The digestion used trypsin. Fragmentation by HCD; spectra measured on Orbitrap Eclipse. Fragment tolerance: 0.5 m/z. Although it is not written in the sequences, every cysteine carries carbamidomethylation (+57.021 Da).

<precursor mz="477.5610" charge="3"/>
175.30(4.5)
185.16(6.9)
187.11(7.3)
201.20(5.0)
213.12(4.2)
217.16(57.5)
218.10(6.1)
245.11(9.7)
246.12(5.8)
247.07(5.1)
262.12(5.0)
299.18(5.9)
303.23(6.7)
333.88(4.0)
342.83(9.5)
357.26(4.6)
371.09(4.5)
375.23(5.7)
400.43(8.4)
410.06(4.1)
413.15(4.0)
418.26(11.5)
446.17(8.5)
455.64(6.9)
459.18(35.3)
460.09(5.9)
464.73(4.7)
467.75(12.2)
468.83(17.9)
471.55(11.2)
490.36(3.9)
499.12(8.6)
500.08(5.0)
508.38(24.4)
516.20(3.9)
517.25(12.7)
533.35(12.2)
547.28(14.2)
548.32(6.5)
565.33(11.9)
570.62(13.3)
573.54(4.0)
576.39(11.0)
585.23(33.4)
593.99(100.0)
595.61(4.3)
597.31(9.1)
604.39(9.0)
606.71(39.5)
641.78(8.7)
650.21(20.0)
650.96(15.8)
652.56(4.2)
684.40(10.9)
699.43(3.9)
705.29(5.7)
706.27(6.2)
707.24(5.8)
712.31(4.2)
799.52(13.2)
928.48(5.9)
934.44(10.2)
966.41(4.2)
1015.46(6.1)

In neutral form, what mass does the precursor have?
First m/z − 1.00728, then × 3: 1429.661 Da.

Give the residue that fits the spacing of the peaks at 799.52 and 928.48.
For a gap of 128.96, the match is glutamate (E), with residue mass 129.04.

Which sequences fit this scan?
MLGNSEDHTALSR
Posterior probability: 99%

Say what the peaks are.
175.30: y_1, 217.16: a_2, 245.11: b_2, 262.12: y_2, 342.83: y_6++, 357.26: y_3-H2O, 375.23: y_3, 400.43: y_7++, 446.17: y_4, 464.73: y_8++, 471.55: p-H2O+++, 508.38: y_9++, 547.28: y_5, 548.32: y_5 isotope, 565.33: y_10++, 576.39: b_11-H2O++, 585.23: b_11++, 593.99: y_11++, 650.21: y_12++, 684.40: y_6, 799.52: y_7, 928.48: y_8, 1015.46: y_9

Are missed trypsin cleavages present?
None.

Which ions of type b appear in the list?
b2 and b11.